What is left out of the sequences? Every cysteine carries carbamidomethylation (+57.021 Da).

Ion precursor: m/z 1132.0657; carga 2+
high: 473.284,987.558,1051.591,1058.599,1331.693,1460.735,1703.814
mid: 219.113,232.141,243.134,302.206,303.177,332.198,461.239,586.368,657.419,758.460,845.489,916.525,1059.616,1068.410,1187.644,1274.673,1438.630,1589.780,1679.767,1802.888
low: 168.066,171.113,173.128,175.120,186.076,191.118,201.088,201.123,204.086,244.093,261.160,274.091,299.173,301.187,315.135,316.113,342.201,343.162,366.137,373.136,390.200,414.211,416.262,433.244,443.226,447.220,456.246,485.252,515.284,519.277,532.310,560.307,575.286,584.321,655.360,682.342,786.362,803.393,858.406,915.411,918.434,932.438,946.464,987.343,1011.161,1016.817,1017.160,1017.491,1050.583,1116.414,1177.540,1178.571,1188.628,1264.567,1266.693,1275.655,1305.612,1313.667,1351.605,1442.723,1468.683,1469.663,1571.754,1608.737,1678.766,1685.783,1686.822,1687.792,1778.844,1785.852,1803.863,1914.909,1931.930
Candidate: AFLEVNEEGSEAAASTAIGIAGR 0.99
PTMs: none
Molecular formula: C96H155N27O36
Mass error: +1.8 ppm
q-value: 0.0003
Protein: Antithrombin-III (SERPINC1, A0A452RZB4)
Residues the ladder does not order: A1-F2, T16-A17
Fragment matches: 171.11 int(IG), 175.12 y1, 191.12 a2, 201.09 int(EA), 219.11 b2, 232.14 y2, 243.13 int(LE), 244.09 int(NE), 261.16 int(FL), 299.17 int(GIAG), 303.18 y3, 316.11 int(EEG), 332.20 b3, 342.20 int(LEV), 343.16 int(EVN), 373.14 int(NEE), 390.20 int(FLE), 416.26 y4, 433.24 a4, 443.23 b4-H2O, 456.25 int(LEVN), 461.24 b4, 473.28 y5, 532.31 a5, 560.31 b5, 586.37 y6, 758.46 y8, 786.36 b7-NH3, 803.39 b7, 845.49 y9, 915.41 b8-NH3, 916.53 y10, 932.44 b8, 987.56 y11, 1058.60 y12, 1187.64 y13, 1274.67 y14, 1313.67 y15-H2O, 1331.69 y15, 1442.72 y16-H2O, 1460.74 y16, 1571.75 y17-H2O, 1589.78 y17, 1703.81 y18, 1785.85 y19-NH3, 1802.89 y19, 1914.91 y20-NH3, 1931.93 y20

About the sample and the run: This sample is of Ursus arctos arctos origin. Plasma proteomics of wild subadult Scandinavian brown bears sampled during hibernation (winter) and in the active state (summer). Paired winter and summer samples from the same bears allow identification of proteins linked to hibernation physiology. Recorded for this sample: material: blood plasma (EDTA); extract: 50K MWCO filter permeate. Digested with trypsin. The peptide ions were fragmented by HCD; the mass spectrometer was Q Exactive HF.